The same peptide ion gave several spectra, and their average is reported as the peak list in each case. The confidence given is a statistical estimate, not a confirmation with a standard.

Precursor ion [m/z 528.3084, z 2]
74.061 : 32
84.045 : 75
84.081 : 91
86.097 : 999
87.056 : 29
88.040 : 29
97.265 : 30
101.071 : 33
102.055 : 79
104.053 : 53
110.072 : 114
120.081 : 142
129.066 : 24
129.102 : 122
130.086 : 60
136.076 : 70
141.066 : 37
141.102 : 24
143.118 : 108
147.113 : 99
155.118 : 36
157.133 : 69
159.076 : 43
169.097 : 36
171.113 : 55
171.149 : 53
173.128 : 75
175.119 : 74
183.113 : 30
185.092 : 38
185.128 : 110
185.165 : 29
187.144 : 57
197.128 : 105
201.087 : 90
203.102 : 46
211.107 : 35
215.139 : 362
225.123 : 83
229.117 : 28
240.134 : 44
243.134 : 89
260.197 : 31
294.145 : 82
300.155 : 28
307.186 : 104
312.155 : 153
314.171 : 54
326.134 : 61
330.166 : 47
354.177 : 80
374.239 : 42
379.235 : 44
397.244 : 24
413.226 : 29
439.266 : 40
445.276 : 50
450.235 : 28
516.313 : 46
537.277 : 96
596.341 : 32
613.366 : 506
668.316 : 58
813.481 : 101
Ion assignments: y_1 +K at 147.113, y_2 +L at 260.197, y_3 +N at 374.239, y_4 +A at 445.276, y_5 +A at 516.313, y_6 +P at 613.366, y_6 2+ at 307.186, y_8 +SL at 813.481, b_2 +EL at 243.134, b_3 +S at 330.166, y_1-H2O at 129.102, y_1-NH3 at 130.086, y_6-NH3 at 596.341, b_2-H2O at 225.123, b_3-H2O at 312.155, a_1 at 102.055, a_2 at 215.139, PA-CO internal at 141.102, PA internal at 169.097, PAA internal at 240.134, PAAN internal at 354.177, imm. E-H2O at 84.045, imm. K-NH3 at 84.081, imm. L/I at 86.097, imm. N at 87.056
Best candidate: ELSLPAANLK [confident, 99%]
PTMs: none | Chemical formula: C47H82N12O15 | Calculated mass: 1054.6023 Da | Protein match: Putative gluconeogenesis factor (ybhK, P75767) | Protein positions: 226-235 | Organism: Escherichia coli | Order taken from the database: E1-L2

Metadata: The sample analysed here came from Escherichia coli. The peptide ions were fragmented by HCD.